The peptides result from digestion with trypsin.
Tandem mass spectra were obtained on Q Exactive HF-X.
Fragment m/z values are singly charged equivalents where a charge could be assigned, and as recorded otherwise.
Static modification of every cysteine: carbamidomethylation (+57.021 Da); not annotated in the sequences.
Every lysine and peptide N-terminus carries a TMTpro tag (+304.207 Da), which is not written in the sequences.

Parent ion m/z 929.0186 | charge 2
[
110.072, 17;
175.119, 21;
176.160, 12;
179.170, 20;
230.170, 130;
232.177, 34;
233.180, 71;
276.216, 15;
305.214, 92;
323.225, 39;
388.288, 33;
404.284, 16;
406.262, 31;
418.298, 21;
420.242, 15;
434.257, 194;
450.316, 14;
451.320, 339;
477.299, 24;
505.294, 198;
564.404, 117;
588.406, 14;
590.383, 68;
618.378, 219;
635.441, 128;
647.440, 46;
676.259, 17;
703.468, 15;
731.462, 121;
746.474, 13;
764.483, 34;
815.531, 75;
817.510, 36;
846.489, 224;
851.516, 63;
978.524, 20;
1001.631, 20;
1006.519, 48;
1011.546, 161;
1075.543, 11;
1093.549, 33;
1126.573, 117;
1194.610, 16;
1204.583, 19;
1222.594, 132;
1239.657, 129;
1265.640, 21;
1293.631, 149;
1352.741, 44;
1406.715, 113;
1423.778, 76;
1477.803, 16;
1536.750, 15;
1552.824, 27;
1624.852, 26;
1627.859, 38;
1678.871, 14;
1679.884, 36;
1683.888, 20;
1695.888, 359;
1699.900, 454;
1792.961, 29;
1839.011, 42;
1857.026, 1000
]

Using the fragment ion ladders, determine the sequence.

The neutral mass calculated from the precursor m/z 929.0186 and charge 2+ is 1856.023 Da.

y series, read from the C-terminus, beginning at water plus a proton (19.018):
y1 451.320: +432.302 = K(+304.21)
y2 564.404: +113.084 = L/I
y3 635.441: +71.037 = A
y4 764.483: +129.042 = E
y5 851.516: +87.033 = S
y6 1011.546: +160.030 = C(+57.02)
y7 1126.573: +115.027 = D
y8 1239.657: +113.084 = L/I
y9 1352.741: +113.084 = L/I
y10 1423.778: +71.037 = A
The gap from the last y ion to the whole peptide (MH+) is 433.25, which corresponds to E with the terminal +304.21

Beginning at a proton (1.007), read the b ions from the N-terminus:
b1 434.257: +433.250 = E with the terminal +304.21
b2 505.294: +71.037 = A
b3 618.378: +113.084 = L/I
b4 731.462: +113.084 = L/I
b5 846.489: +115.027 = D
b6 1006.519: +160.030 = C(+57.02)
b7 1093.549: +87.030 = S
b8 1222.594: +129.045 = E
b9 1293.631: +71.037 = A
b10 1406.715: +113.084 = L/I
The last b ion falls 432.30 short of MH+ minus water, which corresponds to K(+304.21)

Spectrum assigned to EAILDCSEALK (calc. 1856.021 Da). Caveat: nothing in these steps tells L from I.

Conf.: secure
Matched peaks:
1857.026 → p
451.320 → y_1
846.489 → b_5
618.378 → b_3
505.294 → b_2
434.257 → b_1
1011.546 → y_6
1293.631 → b_9
1222.594 → b_8
1239.657 → y_8
635.441 → y_3
731.462 → b_4
564.404 → y_2
1126.573 → y_7
1406.715 → b_10
305.214 → whole tag
1423.778 → y_10
590.383 → a_3
851.516 → y_5
1006.519 → b_6
1352.741 → y_9
764.483 → y_4
1093.549 → b_7
406.262 → a_1
477.299 → a_2
1265.640 → a_9
978.524 → a_6
1204.583 → b_8-H2O
703.468 → a_4
746.474 → y_4-H2O
1075.543 → b_7-H2O